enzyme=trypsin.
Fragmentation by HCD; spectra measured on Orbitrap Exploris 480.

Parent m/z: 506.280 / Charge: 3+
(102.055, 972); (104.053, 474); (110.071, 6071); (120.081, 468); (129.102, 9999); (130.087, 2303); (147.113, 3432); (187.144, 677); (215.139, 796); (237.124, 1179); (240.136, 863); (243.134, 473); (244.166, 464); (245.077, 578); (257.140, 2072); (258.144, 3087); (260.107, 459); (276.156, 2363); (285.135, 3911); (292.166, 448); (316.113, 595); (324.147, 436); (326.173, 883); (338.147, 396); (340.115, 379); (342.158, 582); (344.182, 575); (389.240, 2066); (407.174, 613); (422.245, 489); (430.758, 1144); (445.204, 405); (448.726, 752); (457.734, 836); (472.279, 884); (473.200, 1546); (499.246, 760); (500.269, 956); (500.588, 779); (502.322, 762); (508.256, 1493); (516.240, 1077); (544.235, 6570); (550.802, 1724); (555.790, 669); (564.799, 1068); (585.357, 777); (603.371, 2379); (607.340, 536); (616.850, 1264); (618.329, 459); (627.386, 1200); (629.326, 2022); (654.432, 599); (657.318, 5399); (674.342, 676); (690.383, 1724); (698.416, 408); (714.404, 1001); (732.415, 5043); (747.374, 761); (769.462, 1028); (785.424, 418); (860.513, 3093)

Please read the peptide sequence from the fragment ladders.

Given a precursor m/z of 506.280 and a charge of 3+, the neutral mass equals 1515.818 Da.

Stepping through the y ions from the C-terminus, beginning from water plus a proton (19.018):
y1 147.113: +128.095 = K
y2 276.156: +129.043 = E
y3 389.240: +113.084 = L/I
y4 502.322: +113.082 = L/I
y5 603.371: +101.049 = T
y6 732.415: +129.044 = E
y7 860.513: +128.098 = K
Interval from the last y ion to the full peptide (MH+): 656.31 = residues not identified by this step

b ions: N-terminus first, starting mass one proton (1.007):
b2 285.135: +284.128 = a gap that fits F + H (order open)
b3 342.158: +57.023 = G
b4 473.200: +131.042 = M
b5 544.235: +71.035 = A
b6 657.318: +113.083 = L/I
b7 785.424: +128.106 = K

So far the sequence reads {284.128}GMALKETLLEK, with masses in place of the unread parts. L is written for L/I.

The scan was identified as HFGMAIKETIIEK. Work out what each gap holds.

284.128: HF, 284.127 by calculation
Total: 1515.812 Da calculated, 1515.818 Da from the precursor.

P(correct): 99%
Explained peaks:
- imm. E, 102.055
- imm. M, 104.053
- imm. H, 110.071
- imm. F, 120.081
- y1-H2O, 129.102
- y1-NH3, 130.087
- y1, 147.113
- internal TI-CO, 187.144
- internal TI, 215.139
- internal IE, 243.134
- a2, 257.140
- y2-H2O, 258.144
- internal GMA, 260.107
- y2, 276.156
- b2, 285.135
- b3-H2O, 324.147
- internal ETI-H2O, 326.173
- b3, 342.158
- internal ETI, 344.182
- y3, 389.240
- internal FGMA, 407.174
- y7-NH3^2, 422.245
- y7^2, 430.758
- a4, 445.204
- b8-H2O^2, 448.726
- b8^2, 457.734
- internal IKET, 472.279
- b4, 473.200
- b9-H2O^2, 499.246
- prec-H2O^3, 500.269
- y4, 502.322
- b9^2, 508.256
- a5, 516.240
- b5, 544.235
- b10-H2O^2, 555.790
- b10^2, 564.799
- y5-H2O, 585.357
- y5, 603.371
- y11^2, 616.850
- a6, 629.326
- b6, 657.318
- y12^2, 690.383
- y6-H2O, 714.404
- y6, 732.415
- b7, 785.424
- y7, 860.513